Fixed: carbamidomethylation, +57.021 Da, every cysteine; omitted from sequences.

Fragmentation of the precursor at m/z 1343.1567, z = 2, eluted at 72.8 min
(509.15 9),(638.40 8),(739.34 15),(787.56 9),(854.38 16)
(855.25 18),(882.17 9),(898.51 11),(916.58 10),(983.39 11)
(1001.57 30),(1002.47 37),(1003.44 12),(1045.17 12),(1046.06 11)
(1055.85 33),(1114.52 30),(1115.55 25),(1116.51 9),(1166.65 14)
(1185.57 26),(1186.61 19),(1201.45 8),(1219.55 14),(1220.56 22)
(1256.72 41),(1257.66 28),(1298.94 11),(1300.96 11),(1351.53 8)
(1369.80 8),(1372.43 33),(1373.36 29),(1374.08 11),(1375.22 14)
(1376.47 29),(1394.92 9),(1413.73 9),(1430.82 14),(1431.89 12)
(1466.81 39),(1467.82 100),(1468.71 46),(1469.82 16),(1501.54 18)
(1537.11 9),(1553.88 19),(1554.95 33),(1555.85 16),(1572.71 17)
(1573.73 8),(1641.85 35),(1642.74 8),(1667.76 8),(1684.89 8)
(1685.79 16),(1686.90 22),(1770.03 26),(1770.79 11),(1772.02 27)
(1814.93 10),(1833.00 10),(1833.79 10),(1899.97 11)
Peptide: SSSLSDPLEESSPIAAIFDTENLEK(+6) (99%)
Chemical formula: C109[13C]6H183N27O46; Monoisotopic mass: 2684.3012 Da; Matched intensity: 33%; Backbone bonds with an ion: 11 of 24; Protein match: Desmoplakin (Dsp, E9Q557); Residues: 2618-2642; Organism: Mus musculus; Observed mass: 2684.299 Da
Annotated peaks:
y11: 1256.72
y13: 1466.81
b11-H2O: 1114.52
y8: 1001.57
y11 13C: 1257.66
y10: 1185.57
y16: 1770.03
b11-H2O 13C: 1115.55
y14: 1553.88
y10 13C: 1186.61
y7: 854.38
y6: 739.34
b12: 1219.55
b9-H2O: 898.51
b9: 916.58
b8: 787.56
b17: 1684.89
y5: 638.40
y12: 1369.80
b17-NH3: 1667.76
b12-H2O: 1201.45

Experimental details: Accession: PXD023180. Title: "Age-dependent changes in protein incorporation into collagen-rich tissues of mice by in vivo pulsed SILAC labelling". Organism(s): Mus musculus. The sample: treatment: pulsed SILAC heavy lysine diet. Digested with trypsin. The fragmentation method was CID. MS2 resolution: low (0.5 m/z tolerance).